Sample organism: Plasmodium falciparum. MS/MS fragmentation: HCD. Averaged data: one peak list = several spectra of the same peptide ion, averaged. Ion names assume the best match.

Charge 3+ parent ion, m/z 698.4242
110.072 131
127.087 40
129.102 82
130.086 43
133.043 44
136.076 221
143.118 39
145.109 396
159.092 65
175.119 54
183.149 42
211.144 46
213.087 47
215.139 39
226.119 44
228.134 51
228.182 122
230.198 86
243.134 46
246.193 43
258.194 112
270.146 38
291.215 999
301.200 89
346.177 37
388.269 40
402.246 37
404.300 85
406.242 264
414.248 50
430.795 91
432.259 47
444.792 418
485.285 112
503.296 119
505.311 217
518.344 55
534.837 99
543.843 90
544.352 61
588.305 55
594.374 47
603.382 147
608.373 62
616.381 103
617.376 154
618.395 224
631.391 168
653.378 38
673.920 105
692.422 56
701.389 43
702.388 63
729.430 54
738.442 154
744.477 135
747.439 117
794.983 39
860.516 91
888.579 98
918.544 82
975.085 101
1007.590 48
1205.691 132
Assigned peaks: 291.215 -> y(1) | 444.792 -> b(6)++ | 145.109 -> tag ion | 406.242 -> y(2) | 618.395 -> y(4) | 505.311 -> y(3) | 617.376 -> b(9)++ | 738.442 -> b(11)++ | 1205.691 -> y(9) | 503.296 -> b(4) | 747.439 -> y(5) | 258.194 -> b(1) | 485.285 -> b(4)-H2O | 673.920 -> b(10)++ | 616.381 -> b(5) | 534.837 -> b(8)-H2O++ | 888.579 -> b(6) | 860.516 -> y(6) | 543.843 -> b(8)++ | 230.198 -> a(1) | 918.544 -> y(14)++ | 608.373 -> b(9)-H2O++ | 544.352 -> SALK(itraq4) internal | 692.422 -> p-H2O+++ | 588.305 -> PTFLE internal | 729.430 -> y(5)-H2O | 414.248 -> b(3)-H2O | 1007.590 -> y(7) | 432.259 -> b(3) | 243.134 -> LE internal | 701.389 -> PTFLEL internal | 215.139 -> LE-CO internal | 794.983 -> b(12)++ | 346.177 -> PTF internal
Possible identities: {"(itraq4)-LSSALK(itraq4)PTFLELVDK(itraq4)": 0.99}
Matched intensity: 68%